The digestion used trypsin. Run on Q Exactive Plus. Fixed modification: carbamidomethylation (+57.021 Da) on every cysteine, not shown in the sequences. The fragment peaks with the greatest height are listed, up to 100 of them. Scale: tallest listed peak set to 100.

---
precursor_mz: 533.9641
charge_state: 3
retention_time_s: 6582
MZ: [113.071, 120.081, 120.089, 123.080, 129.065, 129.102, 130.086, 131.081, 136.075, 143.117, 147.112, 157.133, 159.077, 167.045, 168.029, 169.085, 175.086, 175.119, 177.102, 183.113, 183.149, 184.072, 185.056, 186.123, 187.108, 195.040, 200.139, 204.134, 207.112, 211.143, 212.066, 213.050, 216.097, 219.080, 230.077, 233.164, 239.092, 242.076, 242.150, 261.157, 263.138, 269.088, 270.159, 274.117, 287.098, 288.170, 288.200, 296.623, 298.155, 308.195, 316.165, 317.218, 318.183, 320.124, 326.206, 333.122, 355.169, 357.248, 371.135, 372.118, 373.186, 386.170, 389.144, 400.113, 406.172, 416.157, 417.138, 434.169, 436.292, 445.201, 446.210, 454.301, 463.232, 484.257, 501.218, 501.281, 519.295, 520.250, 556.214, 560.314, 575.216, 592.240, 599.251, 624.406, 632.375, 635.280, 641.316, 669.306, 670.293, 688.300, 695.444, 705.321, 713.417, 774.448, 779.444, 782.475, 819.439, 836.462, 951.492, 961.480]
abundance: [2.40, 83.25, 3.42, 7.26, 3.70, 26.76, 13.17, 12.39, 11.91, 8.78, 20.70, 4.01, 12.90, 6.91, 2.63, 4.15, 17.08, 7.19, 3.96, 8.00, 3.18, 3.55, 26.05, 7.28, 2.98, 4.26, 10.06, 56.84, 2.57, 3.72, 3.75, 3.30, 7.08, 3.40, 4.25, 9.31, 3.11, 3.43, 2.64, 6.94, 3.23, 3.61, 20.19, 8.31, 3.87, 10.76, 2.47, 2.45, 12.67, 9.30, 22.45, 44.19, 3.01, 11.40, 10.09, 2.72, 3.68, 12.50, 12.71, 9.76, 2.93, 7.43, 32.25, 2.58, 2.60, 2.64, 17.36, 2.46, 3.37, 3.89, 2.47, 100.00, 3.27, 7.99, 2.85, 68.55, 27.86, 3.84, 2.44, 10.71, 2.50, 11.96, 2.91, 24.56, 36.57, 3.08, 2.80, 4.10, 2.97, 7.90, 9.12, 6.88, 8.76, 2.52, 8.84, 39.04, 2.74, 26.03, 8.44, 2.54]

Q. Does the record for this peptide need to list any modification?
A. The answer is yes: oxidation on M6.

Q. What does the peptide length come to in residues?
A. 16 residues long.

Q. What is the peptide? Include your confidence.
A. ASTNAM(+15.99)LISAGLPPLK - very strong, 99%

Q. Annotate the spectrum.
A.
y1 147.112
y3 357.248
y4 454.301
y6 624.406
y7 695.444
y8 782.475
b2 159.077
b5 445.201
b6 592.240
b7 705.321
y1-H2O 129.102
y1-NH3 130.086
y4-H2O 436.292
b6-NH3 575.216
b7-NH3 688.300
a2 131.081
int(SAG) 216.097
int(AGL) 242.150
int(LPP) 308.195
int(NAM(+15.99)) 333.122
int(TNAM(+15.99)) 434.169

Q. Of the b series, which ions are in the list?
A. b2, b5, b6 and b7.

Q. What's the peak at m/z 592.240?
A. m/z 592.240 is assigned as b6, that is, the first 6 residues (ASTNAM), charge 1+.